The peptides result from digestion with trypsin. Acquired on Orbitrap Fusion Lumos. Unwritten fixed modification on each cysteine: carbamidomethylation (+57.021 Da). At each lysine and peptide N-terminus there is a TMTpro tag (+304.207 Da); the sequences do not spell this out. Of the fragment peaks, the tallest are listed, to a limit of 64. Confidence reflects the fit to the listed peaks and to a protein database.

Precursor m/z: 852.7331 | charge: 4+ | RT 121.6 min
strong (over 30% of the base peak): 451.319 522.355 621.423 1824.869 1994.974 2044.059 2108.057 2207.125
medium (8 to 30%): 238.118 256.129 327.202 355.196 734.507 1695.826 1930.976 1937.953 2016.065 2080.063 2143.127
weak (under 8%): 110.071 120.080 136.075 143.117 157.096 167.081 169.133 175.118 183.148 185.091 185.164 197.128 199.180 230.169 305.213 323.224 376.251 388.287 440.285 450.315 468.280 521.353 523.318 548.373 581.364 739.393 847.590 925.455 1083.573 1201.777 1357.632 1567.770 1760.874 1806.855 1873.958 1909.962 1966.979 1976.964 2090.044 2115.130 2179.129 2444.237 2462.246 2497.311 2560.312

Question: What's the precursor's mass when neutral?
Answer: Mass (neutral) 3406.903 Da, computed as (m/z − 1.00728) × 4.

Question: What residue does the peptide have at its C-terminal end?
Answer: K, that is, lysine.

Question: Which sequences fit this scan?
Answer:
* AFSEADM[Oxidation]ERPLQELGLVPSAVLIVAK 99%

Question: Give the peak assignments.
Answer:
- 120.080: imm F
- 157.096: internal-PS-CO
- 167.081: internal-PS-H2O
- 169.133: internal-VP-CO
- 185.091: internal-PS
- 197.128: internal-VP
- 238.118: internal-PSA-H2O
- 256.129: internal-PSA
- 305.213: cleaved tag
- 355.196: internal-VPSA
- 376.251: b1
- 451.319: y1
- 468.280: internal-PSAVL
- 522.355: y2
- 523.318: b2
- 581.364: internal-PSAVLI
- 621.423: y3
- 734.507: y4
- 739.393: b4
- 847.590: y5
- 925.455: b6
- 1201.777: y9
- 1357.632: b9
- 1567.770: b11
- 1695.826: b12
- 1760.874: b13-CH4SO
- 1806.855: b13-H2O
- 1824.869: b13
- 1873.958: b14-CH4SO
- 1909.962: a14
- 1930.976: b15-CH4SO
- 1937.953: b14
- 1966.979: a15
- 1976.964: b15-H2O
- 1994.974: b15
- 2044.059: b16-CH4SO
- 2080.063: a16
- 2090.044: b16-H2O
- 2108.057: b16
- 2143.127: b17-CH4SO
- 2179.129: a17
- 2207.125: b17
- 2444.237: b20-H2O
- 2462.246: b20
- 2497.311: b21-CH4SO

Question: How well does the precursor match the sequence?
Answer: Using the theoretical m/z of 852.7331, one obtains an error of +0.1 ppm.